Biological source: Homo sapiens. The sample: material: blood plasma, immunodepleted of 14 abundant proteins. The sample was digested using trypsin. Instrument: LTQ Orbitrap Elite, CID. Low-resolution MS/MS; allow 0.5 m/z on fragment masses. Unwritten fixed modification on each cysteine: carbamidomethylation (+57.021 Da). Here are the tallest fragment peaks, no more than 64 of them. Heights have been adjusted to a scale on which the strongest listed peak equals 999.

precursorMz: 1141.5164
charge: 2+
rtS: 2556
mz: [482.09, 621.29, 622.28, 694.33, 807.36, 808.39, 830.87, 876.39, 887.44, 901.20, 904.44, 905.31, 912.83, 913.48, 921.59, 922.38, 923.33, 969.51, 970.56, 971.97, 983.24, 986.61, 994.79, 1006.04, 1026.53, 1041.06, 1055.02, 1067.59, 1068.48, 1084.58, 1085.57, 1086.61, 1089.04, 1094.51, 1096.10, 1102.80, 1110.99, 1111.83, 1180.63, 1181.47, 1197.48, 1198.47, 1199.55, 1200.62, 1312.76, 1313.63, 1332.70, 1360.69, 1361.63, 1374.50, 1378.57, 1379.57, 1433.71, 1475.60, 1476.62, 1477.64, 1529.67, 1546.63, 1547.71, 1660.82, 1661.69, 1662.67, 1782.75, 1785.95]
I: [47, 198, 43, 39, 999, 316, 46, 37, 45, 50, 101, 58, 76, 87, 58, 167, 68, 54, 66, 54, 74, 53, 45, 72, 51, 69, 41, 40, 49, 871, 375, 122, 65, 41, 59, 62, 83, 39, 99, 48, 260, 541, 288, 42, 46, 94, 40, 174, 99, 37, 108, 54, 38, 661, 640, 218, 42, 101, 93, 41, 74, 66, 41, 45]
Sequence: AIHCPRPHDFEN[Deamidated]GEYWPR (confidence 90%)
Molecular formula: C102H140N30O29S
Monoisotopic mass: 2281.0123 Da
Matched intensity: 69%
Cleavages seen: 6 of 17
Organism: Homo sapiens
Annotated peaks: 621.29 [y4], 807.36 [y6], 922.38 [y7], 1198.47 [y9], 1313.63 [y10], 482.09 [b4], 969.51 [b8], 1084.58 [b9], 1360.69 [b11], 1475.60 [b12], 1661.69 [b14], 1529.67 [y12-H2O], 1782.75 [y14-H2O], 1067.59 [b9-NH3], 1332.70 [a11], 904.44 [y7-H2O or b15-NH3²⁺], 622.28 [y4 isotope], 808.39 [y6 isotope], 923.33 [y7 isotope], 1085.57 [b9 isotope], 1199.55 [y9 isotope], 1361.63 [b11 isotope], 1476.62 [b12 isotope], 1662.67 [b14 isotope]